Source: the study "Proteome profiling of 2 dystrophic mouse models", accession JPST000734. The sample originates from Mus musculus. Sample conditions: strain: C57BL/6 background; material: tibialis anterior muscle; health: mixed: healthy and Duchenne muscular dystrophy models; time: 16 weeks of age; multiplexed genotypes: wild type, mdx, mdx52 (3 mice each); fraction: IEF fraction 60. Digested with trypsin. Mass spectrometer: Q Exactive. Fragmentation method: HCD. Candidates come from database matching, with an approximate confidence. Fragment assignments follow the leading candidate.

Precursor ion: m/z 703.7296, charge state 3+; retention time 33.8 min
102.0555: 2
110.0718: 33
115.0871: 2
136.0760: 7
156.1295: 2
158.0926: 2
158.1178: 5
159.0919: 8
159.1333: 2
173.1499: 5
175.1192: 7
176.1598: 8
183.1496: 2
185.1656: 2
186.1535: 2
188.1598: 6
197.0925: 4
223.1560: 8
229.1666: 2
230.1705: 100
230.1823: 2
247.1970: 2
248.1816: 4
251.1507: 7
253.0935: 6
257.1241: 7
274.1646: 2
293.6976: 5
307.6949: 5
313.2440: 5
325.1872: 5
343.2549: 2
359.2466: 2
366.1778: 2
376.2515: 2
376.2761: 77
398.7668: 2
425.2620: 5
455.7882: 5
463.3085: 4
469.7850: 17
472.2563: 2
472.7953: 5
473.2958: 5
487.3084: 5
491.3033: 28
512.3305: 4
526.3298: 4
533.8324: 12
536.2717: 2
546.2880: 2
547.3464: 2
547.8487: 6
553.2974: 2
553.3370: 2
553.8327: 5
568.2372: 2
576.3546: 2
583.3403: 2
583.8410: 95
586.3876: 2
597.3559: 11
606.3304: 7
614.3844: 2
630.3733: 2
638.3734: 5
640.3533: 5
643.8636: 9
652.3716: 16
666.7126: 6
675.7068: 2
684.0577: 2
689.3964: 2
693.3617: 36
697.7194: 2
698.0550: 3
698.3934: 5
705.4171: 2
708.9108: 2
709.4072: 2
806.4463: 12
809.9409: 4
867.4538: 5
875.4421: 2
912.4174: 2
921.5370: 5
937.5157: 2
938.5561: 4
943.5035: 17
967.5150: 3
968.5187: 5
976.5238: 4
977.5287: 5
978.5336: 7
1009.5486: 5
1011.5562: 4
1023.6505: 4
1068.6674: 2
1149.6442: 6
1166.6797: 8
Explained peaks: 376.2761 is y1, 491.3033 is y2, 606.3304 is y3, 693.3617 is y4, 806.4463 is y5, 943.5035 is y6, 472.2563 is y6(2+), 614.3844 is b2, 307.6949 is b2(2+), 938.5561 is b5, 469.7850 is b5(2+), 526.3298 is b6(2+), 1166.6797 is b7, 583.8410 is b7(2+), 652.3716 is b8(2+), 708.9108 is b9(2+), 809.9409 is b11(2+), 867.4538 is b12(2+), 359.2466 is y1-NH3, 473.2958 is y2-H2O, 597.3559 is b2-NH3, 921.5370 is b5-NH3, 1149.6442 is b7-NH3, 586.3876 is a2, 697.7194 is p-H2O(3+), 698.0550 is p-NH3(3+), 223.1560 is int(HL-CO), 251.1507 is int(HL), 253.0935 is int(DH), 325.1872 is int(PLN), 366.1778 is int(IDH), 553.2974 is int(K[+100.0160]PLN), 110.0718 is imm(H), 230.1705 is tag ion, 698.3934 is p-NH3(3+) iso1, 709.4072 is b9(2+) iso1
Peptide call: [+229.1629]-RK[+100.0160]PLNIDHLSDDK[+229.1629]
Confidence: 0.90
Next best: none
Modifications: a TMT 6/10/11-plex tag on the N-terminus, succinylation on K2 and a TMT 6/10/11-plex tag on K13
Formula: C86[13C]8H155N23[15N]2O29
Precursor error: +1.8 ppm
Protein: Troponin T, fast skeletal muscle (Tnnt3, Q9QZ47)
Taxon: Mus musculus
Precursor neutral mass: 2108.167 Da
Order not fixed by the main ion series: R1-K2, P3-N5